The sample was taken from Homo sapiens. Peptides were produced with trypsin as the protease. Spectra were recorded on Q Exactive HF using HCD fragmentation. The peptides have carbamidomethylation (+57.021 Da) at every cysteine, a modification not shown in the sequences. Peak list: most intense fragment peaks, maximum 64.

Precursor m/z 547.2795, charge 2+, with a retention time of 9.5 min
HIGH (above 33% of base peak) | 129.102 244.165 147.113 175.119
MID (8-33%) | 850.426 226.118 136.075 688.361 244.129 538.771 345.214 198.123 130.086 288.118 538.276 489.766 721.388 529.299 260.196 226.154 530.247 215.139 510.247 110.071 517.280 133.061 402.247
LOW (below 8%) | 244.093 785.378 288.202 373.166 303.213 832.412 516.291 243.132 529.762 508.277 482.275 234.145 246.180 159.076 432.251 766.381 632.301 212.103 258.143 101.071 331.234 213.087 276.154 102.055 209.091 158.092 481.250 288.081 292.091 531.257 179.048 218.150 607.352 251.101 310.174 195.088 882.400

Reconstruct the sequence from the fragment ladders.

Charge 2+ and m/z 547.2795 put the neutral mass of the precursor at 1092.544 Da.

y ladder, starting at 19.018 for water plus a proton, read from the C-terminus:
y1 147.113: +128.095 = K
y2 244.165: +97.052 = P
y3 345.214: +101.049 = T
y4 508.277: +163.063 = Y
y5 607.352: +99.075 = V
y6 721.388: +114.036 = N
y7 850.426: +129.038 = E
Interval from the last y ion to the full peptide (MH+): 243.13 = a gap that may be D + K, or R + S (this step gives no order)

b ladder from the N-terminus, baseline proton = 1.007:
b2 244.129: +243.122 = a gap that may be D + K, or R + S (this step gives no order)
b3 373.166: +129.037 = E

From these steps alone: <243.122>ENVYTPK.

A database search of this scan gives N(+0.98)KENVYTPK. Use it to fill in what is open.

243.122 Da is N(+0.98)K, whose residues add up to 243.122.
Whole peptide: calculated 1092.545 Da, measured 1092.544.

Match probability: 99%
Assignments:
102.055 → immonium E
129.102 → y1-H2O+
130.086 → y1-NH3+
136.075 → immonium Y
147.113 → y1+
226.118 → b2-H2O+
226.154 → y2-H2O+
244.129 → b2+
244.165 → y2+
345.214 → y3+
373.166 → b3+
481.250 → y8-NH3++
489.766 → y8++
508.277 → y4+
538.276 → prec-H2O++
538.771 → prec-NH3++
607.352 → y5+
721.388 → y6+
832.412 → y7-H2O+
850.426 → y7+